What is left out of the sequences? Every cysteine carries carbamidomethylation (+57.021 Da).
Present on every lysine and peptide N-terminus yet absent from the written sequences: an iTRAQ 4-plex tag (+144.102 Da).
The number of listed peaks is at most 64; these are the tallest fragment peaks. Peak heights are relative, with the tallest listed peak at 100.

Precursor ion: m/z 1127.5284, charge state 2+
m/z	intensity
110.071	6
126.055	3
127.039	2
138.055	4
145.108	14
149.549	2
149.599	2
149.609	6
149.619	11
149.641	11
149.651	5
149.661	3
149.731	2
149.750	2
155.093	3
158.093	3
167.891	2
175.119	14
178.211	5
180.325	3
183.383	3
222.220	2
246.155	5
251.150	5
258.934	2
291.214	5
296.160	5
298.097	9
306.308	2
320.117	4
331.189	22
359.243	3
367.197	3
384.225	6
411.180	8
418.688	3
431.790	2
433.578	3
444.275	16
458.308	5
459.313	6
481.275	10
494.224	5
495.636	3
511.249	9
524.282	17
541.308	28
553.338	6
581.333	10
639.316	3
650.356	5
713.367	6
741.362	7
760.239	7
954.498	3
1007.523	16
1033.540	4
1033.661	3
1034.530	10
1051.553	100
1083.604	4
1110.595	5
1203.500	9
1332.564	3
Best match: WLHCMTDDPPTTNPPTAR
Confidence in the match: firm, 99%
Other candidates: none
PTMs: only the fixed ones | Molecular formula: C94[13C]3H148N27[15N]O30S2 | Precursor mass error: -0.3 ppm | Share of listed intensity explained: 64% | Bonds covered: 9 of 17 | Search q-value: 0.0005 | Protein: NADH dehydrogenase [ubiquinone] 1 alpha subcomplex subunit 12 (Ndufa12, Q7TMF3) | Position in protein: 89-106 | Precursor neutral mass: 2253.042 Da | Stretches of unproven order: M5-D8, P10-N13, P14-T16
Peak labels: 1051.553 (y10); 541.308 (y5); 331.189 (b1); 524.282 (y5-NH3); 444.275 (b2); 145.108 (cleaved tag); 175.119 (y1); 1034.530 (y10-NH3); 581.333 (b3); 511.249 (internal PPTTN); 1203.500 (b8); 298.097 (internal HC); 411.180 (internal LHC); 741.362 (b4); 553.338 (a3); 110.071 (imm(H)); 713.367 (a4); 251.150 (internal LH); 246.155 (y2); 296.160 (internal PPT); 1033.540 (y10-H2O); 367.197 (internal PPTA); 158.093 (y1-NH3); 954.498 (y9)

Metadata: The specimen is from Mus musculus. Sample conditions: material: sperm; itraq mix: Cmtm4 knockout and wild type. Peptides were produced with trypsin as the protease. What were the spectra measured on? Q Exactive.